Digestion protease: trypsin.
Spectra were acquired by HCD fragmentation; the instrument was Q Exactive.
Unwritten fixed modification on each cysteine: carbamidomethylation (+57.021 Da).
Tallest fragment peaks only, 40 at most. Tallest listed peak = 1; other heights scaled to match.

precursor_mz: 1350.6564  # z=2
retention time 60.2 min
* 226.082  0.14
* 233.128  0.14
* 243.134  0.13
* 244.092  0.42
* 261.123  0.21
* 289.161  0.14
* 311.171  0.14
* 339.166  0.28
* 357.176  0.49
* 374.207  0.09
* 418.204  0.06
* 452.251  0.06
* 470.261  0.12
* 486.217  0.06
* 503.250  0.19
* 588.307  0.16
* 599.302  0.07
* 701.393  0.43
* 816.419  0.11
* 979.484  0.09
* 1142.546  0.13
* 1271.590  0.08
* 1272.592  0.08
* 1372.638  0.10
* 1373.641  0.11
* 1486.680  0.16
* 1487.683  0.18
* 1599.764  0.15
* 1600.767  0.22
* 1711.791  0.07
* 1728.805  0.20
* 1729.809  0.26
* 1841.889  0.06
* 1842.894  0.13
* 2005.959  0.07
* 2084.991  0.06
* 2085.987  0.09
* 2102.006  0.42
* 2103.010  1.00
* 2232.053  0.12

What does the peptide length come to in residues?
22 residues long.

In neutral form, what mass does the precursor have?
That works out to 2699.298 Da: (m/z − 1.00728) × 2.

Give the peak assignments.
- 289.16: y2
- 418.20: y3
- 588.31: y5
- 701.39: y6
- 816.42: y7
- 979.48: y8
- 1142.55: y9
- 1271.59: y10
- 1372.64: y11
- 1486.68: y12
- 1599.76: y13
- 1728.81: y14
- 1841.89: y15
- 2102.01: y17
- 244.09: b2
- 357.18: b3
- 470.26: b4
- 599.30: b5
- 1711.79: y14-NH3
- 2084.99: y17-NH3
- 226.08: b2-H2O
- 339.17: b3-H2O
- 452.25: b4-H2O
- 233.13: internal PY-CO
- 243.13: internal LE
- 261.12: internal PY
- 374.21: internal PYI
- 503.25: internal LEPY
- 1272.59: y10 iso1
- 1373.64: y11 iso1
- 1487.68: y12 iso1
- 1600.77: y13 iso1
- 1729.81: y14 iso1
- 1842.89: y15 iso1
- 2085.99: y17-NH3 iso1
- 2103.01: y17 iso1

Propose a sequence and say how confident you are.
ENLLEPYIELNTEYYDLGLENR
Posterior probability: 99%
Other contenders: none in contention